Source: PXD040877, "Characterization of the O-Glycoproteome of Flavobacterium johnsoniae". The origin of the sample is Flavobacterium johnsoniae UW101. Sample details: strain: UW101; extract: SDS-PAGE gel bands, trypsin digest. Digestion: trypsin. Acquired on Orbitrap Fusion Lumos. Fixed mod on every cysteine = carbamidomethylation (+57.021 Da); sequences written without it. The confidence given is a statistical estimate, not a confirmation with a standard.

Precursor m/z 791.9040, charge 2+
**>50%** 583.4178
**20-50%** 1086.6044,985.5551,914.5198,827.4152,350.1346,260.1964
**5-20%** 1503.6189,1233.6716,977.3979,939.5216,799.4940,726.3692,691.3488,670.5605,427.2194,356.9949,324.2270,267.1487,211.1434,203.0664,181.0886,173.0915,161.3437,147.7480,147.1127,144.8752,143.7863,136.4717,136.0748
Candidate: SDFFTADTDPLIIK
P(correct): 99%
Modified residues: none | Elemental formula: C73H111N15O24 | Theoretical neutral mass: 1581.7926 Da | Explained intensity: 71% | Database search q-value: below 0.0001 | Taxon: Flavobacterium johnsoniae
Assignments:
y(5): 583.4178
y(10): 1086.6044
y(9): 985.5551
b(3): 350.1346
y(8): 914.5198
y(2): 260.1964
y(7): 799.4940
b(2): 203.0664
y(1): 147.1127
int PLI: 324.2270
int PL: 211.1434
y(11): 1233.6716
int TDPL: 427.2194
int TA: 173.0915